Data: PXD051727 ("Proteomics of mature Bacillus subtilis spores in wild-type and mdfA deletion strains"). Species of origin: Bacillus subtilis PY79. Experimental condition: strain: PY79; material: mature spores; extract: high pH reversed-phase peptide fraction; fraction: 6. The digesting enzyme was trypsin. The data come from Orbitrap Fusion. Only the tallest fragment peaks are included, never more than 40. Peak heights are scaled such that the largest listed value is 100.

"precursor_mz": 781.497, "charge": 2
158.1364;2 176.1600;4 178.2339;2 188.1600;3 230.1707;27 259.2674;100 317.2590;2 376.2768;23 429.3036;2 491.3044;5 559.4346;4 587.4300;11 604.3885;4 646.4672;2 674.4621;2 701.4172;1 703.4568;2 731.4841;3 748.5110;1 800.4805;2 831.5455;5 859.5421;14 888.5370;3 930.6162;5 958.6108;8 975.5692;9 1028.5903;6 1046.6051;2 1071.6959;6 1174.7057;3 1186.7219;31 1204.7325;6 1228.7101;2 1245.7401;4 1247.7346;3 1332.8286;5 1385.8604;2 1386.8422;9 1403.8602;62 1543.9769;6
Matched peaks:
- 230.1707: tag ion
- 376.2768: y1
- 491.3044: y2
- 559.4346: a1
- 587.4300: b1
- 604.3885: y3
- 646.4672: a2
- 674.4621: b2
- 703.4568: y4
- 731.4841: b3
- 831.5455: a4
- 859.5421: b4
- 888.5370: y6
- 930.6162: a5
- 958.6108: b5
- 975.5692: y7
- 1071.6959: b6
- 1186.7219: b7
Candidates:
1. [+229.1629]-K[+229.1629]SGQVLDK[+229.1629] | confident
Molecular formula: C61[13C]12H127N14[15N]3O19
Theoretical neutral mass: 1560.9808 Da
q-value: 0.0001
Neutral mass: 1560.979 Da